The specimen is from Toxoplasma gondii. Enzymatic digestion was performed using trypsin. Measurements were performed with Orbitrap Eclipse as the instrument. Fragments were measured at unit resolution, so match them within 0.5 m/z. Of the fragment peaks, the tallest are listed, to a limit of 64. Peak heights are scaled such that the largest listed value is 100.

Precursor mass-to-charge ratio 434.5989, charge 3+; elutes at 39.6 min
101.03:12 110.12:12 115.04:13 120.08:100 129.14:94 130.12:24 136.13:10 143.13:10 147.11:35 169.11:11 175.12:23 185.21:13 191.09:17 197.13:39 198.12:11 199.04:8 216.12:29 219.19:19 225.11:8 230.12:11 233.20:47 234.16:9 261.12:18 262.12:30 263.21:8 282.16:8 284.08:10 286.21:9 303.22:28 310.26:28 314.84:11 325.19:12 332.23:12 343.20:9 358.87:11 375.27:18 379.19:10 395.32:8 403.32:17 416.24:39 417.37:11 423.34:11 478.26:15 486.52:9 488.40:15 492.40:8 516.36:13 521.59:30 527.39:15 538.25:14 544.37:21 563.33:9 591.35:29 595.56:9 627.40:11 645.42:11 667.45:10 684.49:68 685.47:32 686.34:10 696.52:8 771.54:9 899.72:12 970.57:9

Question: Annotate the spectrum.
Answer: 147.11 = y1 +K | 262.12 = y2 +D | 375.27 = y3 +I | 488.40 = y4 +I | 684.49 = y6 +PV | 970.57 = y9 +ASK | 521.59 = y10++ +A | 261.12 = b2 +IF | 332.23 = b3 +A | 403.32 = b4 +A | 129.14 = y1-H2O | 667.45 = y6-NH3 | 233.20 = a2 | 120.08 = imm F | 685.47 = y6 M+1

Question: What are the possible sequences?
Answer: IFAASKPVIIDK
P(correct): 99%